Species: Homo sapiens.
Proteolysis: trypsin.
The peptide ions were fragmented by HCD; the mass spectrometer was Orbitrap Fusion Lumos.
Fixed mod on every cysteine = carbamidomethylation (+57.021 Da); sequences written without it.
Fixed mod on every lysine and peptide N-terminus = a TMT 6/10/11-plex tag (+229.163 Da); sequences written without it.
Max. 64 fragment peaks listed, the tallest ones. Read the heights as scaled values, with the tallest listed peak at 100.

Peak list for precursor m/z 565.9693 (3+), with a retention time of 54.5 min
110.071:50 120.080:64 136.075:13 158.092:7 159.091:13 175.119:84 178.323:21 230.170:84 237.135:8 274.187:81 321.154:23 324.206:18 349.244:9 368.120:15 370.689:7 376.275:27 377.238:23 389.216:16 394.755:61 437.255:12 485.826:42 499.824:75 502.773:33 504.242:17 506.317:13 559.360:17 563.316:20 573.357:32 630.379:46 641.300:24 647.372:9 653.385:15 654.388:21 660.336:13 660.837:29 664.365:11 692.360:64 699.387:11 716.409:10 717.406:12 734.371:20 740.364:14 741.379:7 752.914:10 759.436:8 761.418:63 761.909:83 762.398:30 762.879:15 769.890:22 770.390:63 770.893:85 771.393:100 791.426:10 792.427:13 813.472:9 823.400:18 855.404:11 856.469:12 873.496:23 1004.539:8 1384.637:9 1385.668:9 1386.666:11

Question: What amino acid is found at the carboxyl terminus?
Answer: R (arginine).

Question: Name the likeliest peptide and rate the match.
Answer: FWEMPEKDR (very strong)

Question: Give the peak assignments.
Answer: 175.119 y1 | 324.206 y3++ | 873.496 y5 | 437.255 y5++ | 1004.539 y6 | 502.773 y6++ | 660.336 y8++ | 377.238 b1 | 563.316 b2 | 692.360 b3 | 823.400 b4 | 158.092 y1-NH3 | 630.379 y3-NH3 | 856.469 y5-NH3 | 349.244 a1 | 664.365 a3 | 699.387 internal PEKD | 120.080 imm F | 159.091 imm W | 230.170 whole tag

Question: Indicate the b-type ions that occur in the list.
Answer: b1, b2, b3 and b4.

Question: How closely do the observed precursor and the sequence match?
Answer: Referenced to the computed m/z of 565.9691, the error is +0.3 ppm.

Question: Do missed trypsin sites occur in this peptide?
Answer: Missed cleavages: 1; C-terminal to K7.

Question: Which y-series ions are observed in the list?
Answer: y1, y3, y5, y6 and y8.